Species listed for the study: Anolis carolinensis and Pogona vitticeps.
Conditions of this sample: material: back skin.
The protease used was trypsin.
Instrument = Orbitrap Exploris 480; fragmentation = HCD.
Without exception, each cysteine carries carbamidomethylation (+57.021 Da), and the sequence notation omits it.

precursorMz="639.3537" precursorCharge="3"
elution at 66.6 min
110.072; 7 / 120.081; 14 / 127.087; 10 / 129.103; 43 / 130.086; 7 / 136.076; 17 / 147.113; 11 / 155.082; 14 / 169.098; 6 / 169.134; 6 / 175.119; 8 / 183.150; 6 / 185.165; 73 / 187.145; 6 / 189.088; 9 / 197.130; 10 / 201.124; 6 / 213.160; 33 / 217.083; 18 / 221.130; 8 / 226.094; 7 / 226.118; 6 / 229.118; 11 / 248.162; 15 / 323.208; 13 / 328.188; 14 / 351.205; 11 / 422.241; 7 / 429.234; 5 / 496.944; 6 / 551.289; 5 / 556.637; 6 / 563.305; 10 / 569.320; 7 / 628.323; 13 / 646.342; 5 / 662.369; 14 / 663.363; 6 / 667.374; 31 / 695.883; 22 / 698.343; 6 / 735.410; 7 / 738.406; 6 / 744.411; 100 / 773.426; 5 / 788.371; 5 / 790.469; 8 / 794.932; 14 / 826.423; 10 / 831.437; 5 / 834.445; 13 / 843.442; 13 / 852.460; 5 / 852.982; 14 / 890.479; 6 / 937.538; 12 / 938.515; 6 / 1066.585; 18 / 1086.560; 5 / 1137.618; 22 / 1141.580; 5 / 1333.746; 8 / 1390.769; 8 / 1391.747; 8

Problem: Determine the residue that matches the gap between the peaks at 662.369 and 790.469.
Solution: The spacing comes out at 128.100. That corresponds to lysine (K), residue mass 128.095.

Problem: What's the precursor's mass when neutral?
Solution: The neutral mass is 1915.039 Da, from (m/z − 1.00728) × 3.

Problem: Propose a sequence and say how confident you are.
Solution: VLDTPGPVAEFKVSEVTK
ID confidence: 99%

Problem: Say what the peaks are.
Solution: 120.081 [imm(F)]; 127.087 [int(PG-CO)]; 129.103 [y1-H2O]; 130.086 [y1-NH3]; 147.113 [y1]; 155.082 [int(PG)]; 169.134 [int(PV-CO)]; 185.165 [a2]; 189.088 [int(DT-CO)]; 197.130 [int(PV)]; 201.124 [int(VT)]; 213.160 [b2]; 217.083 [int(DT)]; 229.118 [int(LD)]; 248.162 [y2]; 328.188 [b3]; 351.205 [int(PGPV)]; 422.241 [int(PGPVA)]; 429.234 [b4]; 563.305 [y5]; 569.320 [y10²⁺]; 662.369 [y6]; 667.374 [y12²⁺]; 695.883 [y13²⁺]; 735.410 [y14-H2O²⁺]; 744.411 [y14²⁺]; 790.469 [y7]; 794.932 [y15²⁺]; 843.442 [y16-H2O²⁺]; 852.460 [y16²⁺]; 937.538 [y8]; 1066.585 [y9]; 1137.618 [y10]; 1333.746 [y12]; 1390.769 [y13]

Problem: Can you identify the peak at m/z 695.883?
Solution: m/z 695.883 is labelled y13²⁺, which refers to the last 13 residues (GPVAEFKVSEVTK), charge 2+.

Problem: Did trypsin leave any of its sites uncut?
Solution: The missed-cleavage count is 1, with no cut after K12.

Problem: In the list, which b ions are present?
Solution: b2, b3 and b4.

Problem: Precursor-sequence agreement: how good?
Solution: Error +4.7 ppm vs. calculated m/z 639.3507.